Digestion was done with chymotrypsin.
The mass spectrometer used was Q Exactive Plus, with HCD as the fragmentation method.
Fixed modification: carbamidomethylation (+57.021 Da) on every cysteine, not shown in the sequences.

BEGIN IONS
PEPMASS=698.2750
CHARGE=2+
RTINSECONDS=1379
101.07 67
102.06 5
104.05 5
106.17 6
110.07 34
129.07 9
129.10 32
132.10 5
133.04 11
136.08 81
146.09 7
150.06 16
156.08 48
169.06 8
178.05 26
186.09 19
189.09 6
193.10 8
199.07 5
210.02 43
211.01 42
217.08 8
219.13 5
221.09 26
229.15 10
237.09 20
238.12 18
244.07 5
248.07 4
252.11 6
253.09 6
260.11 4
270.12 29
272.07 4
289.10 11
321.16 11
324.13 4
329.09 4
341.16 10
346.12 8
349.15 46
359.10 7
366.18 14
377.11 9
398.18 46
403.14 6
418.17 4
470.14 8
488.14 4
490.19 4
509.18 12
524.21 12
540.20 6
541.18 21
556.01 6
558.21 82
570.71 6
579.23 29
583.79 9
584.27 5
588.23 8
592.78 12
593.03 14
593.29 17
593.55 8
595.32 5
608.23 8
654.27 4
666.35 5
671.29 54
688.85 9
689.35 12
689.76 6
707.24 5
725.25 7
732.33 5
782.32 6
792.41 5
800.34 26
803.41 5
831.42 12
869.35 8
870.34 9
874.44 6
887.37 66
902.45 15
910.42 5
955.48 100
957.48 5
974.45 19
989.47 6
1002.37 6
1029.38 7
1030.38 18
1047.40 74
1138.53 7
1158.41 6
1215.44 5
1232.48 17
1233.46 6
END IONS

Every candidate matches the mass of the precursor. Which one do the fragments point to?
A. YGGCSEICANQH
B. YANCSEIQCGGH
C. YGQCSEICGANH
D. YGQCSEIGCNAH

Option C. Matched b and y fragment ions: 5 for A, 12 for B, 16 for C and 14 for D.

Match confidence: 99%
Fragment assignments: y(5)+ (558.21) | Y immonium (136.08) | y(9)+ (1047.40) | Q immonium (101.07) | y(8)+ (887.37) | y(6)+ (671.29) | y(1)+ (156.08) | y(4)+ (398.18) | b(3)+ (349.15) | H immonium (110.07) | y(2)+ (270.12) | y(10)-H2O++ (579.23) | b(2)+ (221.09) | y(7)+ (800.34) | y(5)-NH3+ (541.18) | int(GQ) (186.09) | y(9)-NH3+ (1030.38) | y(11)+ (1232.48) | b(4)+ (509.18) | y(9)++ (524.21) | int(QC) (289.10) | a(3)+ (321.16) | C(cam) immonium (133.04) | y(3)+ (341.16) | int(CSE) (377.11) | int(GA) (129.07) | y(8)-NH3+ (870.34) | a(2)+ (193.10) | int(GQC) (346.12) | y(8)-H2O+ (869.35) | y(10)++ (588.23) | y(11)-NH3++ (608.23) | int(SE) (217.08) | int(CSE-H2O) (359.10) | b(6)+ (725.25) | y(2)-NH3+ (253.09) | y(7)-H2O+ (782.32) | p-NH3++ (689.76) | int(SE-CO) (189.09) | y(2)-H2O+ (252.11) | int(CGAN) (403.14) | E immonium (102.06) | int(SE-H2O) (199.07) | y(3)-NH3+ (324.13) | int(CSEI) (490.19) | y(6)-NH3+ (654.27) | int(CS) (248.07)